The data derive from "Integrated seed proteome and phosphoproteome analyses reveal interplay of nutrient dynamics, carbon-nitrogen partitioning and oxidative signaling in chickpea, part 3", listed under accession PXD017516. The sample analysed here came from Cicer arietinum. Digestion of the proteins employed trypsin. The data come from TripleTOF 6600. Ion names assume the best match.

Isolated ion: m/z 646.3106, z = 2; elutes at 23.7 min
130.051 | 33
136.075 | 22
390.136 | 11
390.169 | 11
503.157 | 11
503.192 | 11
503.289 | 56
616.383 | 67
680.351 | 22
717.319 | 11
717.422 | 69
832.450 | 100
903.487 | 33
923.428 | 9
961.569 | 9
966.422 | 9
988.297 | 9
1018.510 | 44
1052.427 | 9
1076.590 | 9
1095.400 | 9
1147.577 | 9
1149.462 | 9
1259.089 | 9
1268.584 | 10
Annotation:
mz,ion
832.450,y8
717.422,y7
616.383,y6
503.289,y5
1018.510,y10
903.487,y9
1147.577,y11
Candidates, best first:
1) SGEDADTLGLTGR (prob. 99%)
Calculated mass: 1290.6052 Da
Error: +1.1 ppm
Explained intensity: 63%
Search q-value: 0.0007
Protein's organism: Cicer arietinum
Observed mass: 1290.607 Da
Residues whose order the peaks leave open: S1-G2, G9-R13